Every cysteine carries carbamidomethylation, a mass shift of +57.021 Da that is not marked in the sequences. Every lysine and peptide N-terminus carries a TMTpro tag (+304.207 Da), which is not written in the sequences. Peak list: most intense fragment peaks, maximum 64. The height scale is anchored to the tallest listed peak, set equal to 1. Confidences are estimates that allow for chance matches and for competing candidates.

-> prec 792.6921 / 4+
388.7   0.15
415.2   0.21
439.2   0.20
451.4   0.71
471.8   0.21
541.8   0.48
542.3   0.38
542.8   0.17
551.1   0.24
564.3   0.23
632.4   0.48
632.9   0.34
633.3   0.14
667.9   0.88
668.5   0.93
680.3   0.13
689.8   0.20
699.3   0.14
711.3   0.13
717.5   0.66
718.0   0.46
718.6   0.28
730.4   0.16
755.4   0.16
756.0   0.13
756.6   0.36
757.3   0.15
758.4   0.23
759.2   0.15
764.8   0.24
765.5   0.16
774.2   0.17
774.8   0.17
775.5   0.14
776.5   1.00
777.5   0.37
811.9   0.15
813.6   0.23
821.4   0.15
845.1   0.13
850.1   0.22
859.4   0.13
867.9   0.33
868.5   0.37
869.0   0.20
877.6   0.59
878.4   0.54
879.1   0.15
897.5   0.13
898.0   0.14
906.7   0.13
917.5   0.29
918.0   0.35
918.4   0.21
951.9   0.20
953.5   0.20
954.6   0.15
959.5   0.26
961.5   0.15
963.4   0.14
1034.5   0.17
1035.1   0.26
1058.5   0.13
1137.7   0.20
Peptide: APGSLVISAYAVCPDITATVTPDLK
Match probability: 90%
Competing matches: none close
Mods: only the fixed ones; Molecular formula: C130[13C]14H237N29[15N]4O43S; Theoretical neutral mass: 3166.7445 Da; Mass error: -1.6 ppm; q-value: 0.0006; Source protein: Phosphoribosylformylglycinamidine synthase (PFAS, O15067); Observed mass: 3166.739 Da
Marked peaks:
776.5 y(4)
451.4 y(1)
717.5 b(12)^2+
877.6 y(5)
868.5 y(13)^2+
777.5 y(4) M+1
918.0 y(14)^2+
564.3 y(2)
758.4 y(4)-H2O
1034.5 y(16)^2+
730.4 b(5)

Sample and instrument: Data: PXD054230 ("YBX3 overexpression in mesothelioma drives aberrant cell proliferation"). Sample: Homo sapiens. OOPS (AGPC phase partition) interfaces and inputs solubilised in RapiGest, reduced, alkylated, trypsin digested, TMTpro labelled, high-pH reverse-phase fractionated; nano-LC C18 on Orbitrap Eclipse, DDA with TMT MS2/MS3. The sample: material: cultured cells; mixed conditions: mesothelioma patient-derived cell lines 7T, 8T, 13T and healthy primary control cells. Proteins were digested with trypsin. Which fragmentation method? CID. Fragments were measured at unit resolution, so match them within 0.5 m/z.